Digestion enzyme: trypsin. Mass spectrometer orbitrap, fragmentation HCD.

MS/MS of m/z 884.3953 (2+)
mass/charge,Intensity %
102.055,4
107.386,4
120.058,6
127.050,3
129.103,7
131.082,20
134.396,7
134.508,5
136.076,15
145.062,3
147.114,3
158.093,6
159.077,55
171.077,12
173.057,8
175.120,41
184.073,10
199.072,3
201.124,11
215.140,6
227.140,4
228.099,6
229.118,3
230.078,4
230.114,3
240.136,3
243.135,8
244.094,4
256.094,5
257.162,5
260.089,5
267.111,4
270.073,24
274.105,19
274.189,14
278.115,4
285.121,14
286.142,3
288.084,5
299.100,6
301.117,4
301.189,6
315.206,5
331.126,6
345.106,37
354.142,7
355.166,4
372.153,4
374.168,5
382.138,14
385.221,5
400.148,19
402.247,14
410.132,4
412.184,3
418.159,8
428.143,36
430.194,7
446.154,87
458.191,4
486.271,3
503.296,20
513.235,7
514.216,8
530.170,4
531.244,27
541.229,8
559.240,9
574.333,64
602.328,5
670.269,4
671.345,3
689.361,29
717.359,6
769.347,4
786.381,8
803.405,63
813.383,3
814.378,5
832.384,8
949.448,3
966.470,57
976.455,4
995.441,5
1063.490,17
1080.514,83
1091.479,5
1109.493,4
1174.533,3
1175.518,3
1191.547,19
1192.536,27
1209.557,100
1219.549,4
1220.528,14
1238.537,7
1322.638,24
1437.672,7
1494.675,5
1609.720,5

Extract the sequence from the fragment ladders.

With a charge of 2+, the precursor at m/z 884.3953 amounts to 1766.776 Da as a neutral molecule.

y ladder, starting at 19.018 for water plus a proton, read from the C-terminus:
y1 175.120: +156.102 = R
y2 274.189: +99.069 = V
y3 402.247: +128.058 = Q
y4 503.296: +101.049 = T
y5 574.333: +71.037 = A
y6 689.361: +115.028 = D
y7 803.405: +114.044 = N
y8 966.470: +163.065 = Y
y9 1080.514: +114.044 = N
y10 1209.557: +129.043 = E
y11 1322.638: +113.081 = L/I
y12 1437.672: +115.034 = D
y14 1609.720: +172.048 = possibly D + G (order not shown)
The gap from the last y ion to the whole peptide (MH+) is 158.06, which corresponds to possibly A + S, or G + T (order not shown)

The b ladder begins at 1.007 (a proton) and is read from the N-terminus:
b2 159.077: +158.070 = possibly A + S, or G + T (order not shown)
b3 274.105: +115.028 = maybe D
b4 331.126: +57.021 = G
b5 446.154: +115.028 = D
b6 559.240: +113.086 = L/I

Partial sequence: [gap 158.070][gap 115.028]GDLENYNDATQVR. I and L are not distinguished.

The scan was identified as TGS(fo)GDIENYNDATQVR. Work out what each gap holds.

- TG: calculated 158.069, observed 158.070
- S(fo): calculated 115.027, observed 115.028
The whole peptide comes to 1766.771 Da, against 1766.776 measured.

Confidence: very likely
Fragment assignments: y1 = 175.120; y2 = 274.189; y3 = 402.247; y4 = 503.296; y5 = 574.333; y6 = 689.361; y7 = 803.405; y8 = 966.470; y9 = 1080.514; y10 = 1209.557; y11 = 1322.638; y12 = 1437.672; y14 = 1609.720; b2 = 159.077; b3 = 274.105; b4 = 331.126; b5 = 446.154; b6 = 559.240; y1-NH3 = 158.093; y2-NH3 = 257.162; y3-NH3 = 385.221; y4-NH3 = 486.271; y6-H2O = 671.345; y7-NH3 = 786.381; y8-NH3 = 949.448; y9-NH3 = 1063.490; y10-H2O = 1191.547; y10-NH3 = 1192.536; b3-H2O = 256.094; b5-H2O = 428.143; b6-H2O = 541.229; b7-H2O = 670.269; a2 = 131.082; a5 = 418.159; a6 = 531.244; internal GS(fo)-CO = 145.062; internal GS(fo) = 173.057; internal DI-CO = 201.124; internal IE-CO = 215.140; internal DI = 229.118; internal ND = 230.078; internal TQ = 230.114; internal IE = 243.135; internal EN = 244.094; internal S(fo)GD-H2O = 270.073; internal NY = 278.115; internal GDI = 286.142; internal S(fo)GD = 288.084; internal NDA = 301.117; internal GS(fo)GD = 345.106; imm(E) = 102.055; imm(Y) = 136.076